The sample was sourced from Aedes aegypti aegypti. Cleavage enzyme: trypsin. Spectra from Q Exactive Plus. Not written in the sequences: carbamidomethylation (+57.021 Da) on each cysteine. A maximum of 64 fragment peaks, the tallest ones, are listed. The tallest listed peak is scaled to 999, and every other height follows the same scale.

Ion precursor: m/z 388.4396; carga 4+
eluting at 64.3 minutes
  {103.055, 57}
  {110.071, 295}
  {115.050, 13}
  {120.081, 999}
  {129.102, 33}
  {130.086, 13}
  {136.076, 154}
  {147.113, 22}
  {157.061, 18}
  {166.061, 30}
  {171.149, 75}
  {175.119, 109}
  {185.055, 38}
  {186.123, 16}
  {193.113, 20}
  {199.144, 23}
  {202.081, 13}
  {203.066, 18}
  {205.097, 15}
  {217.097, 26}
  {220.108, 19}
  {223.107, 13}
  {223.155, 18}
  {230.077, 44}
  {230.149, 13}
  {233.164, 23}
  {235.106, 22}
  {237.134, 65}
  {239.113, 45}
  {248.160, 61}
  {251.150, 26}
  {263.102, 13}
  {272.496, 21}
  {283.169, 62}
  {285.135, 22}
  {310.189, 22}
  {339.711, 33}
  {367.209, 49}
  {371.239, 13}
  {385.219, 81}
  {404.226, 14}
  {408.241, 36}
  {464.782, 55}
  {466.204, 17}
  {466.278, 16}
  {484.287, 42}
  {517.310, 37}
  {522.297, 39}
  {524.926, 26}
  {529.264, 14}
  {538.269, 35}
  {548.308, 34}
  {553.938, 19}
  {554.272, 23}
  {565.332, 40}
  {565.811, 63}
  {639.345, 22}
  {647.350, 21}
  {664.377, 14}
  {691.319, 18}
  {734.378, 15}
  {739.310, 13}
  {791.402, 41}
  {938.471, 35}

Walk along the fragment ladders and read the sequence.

Given a precursor m/z of 388.4396 and a charge of 4+, the neutral mass equals 1549.729 Da.

With water plus a proton (19.018) as the starting point, the y ladder from the C-terminus reads:
y1 147.113: +128.095 = K
y2 248.160: +101.047 = T
y3 385.219: +137.059 = H
y4 484.287: +99.068 = V
y5 647.350: +163.063 = Y
y6 734.378: +87.028 = S
y7 791.402: +57.024 = G
y8 938.471: +147.069 = F
From the last y ion to the whole peptide (MH+): 612.27 = a gap, left open

The steps fix (612.27 Da)FGSYVHTK, where a mass stands for residues that they leave open.

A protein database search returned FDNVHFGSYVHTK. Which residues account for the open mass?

Gap 612.27 -> FDNVH (612.266)
Peptide mass: 1549.731 Da (calculated).

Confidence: very high, 99%
Fragment matches:
ion	m/z
immonium H	110.071
immonium F	120.081
y_1-H2O	129.102
y_1-NH3	130.086
immonium Y	136.076
y_1	147.113
y_3^2	193.113
int(DN-CO)	202.081
int(FG)	205.097
int(DN)	230.077
y_2-H2O	230.149
a_2	235.106
int(VH)	237.134
int(HT)	239.113
y_2	248.160
b_2	263.102
int(HF)	285.135
y_3-H2O	367.209
y_3	385.219
int(DNVH)	466.204
y_4-H2O	466.278
y_4	484.287
y_9-H2O^2	529.264
y_9^2	538.269
y_5	647.350
y_6	734.378
y_7	791.402
y_8	938.471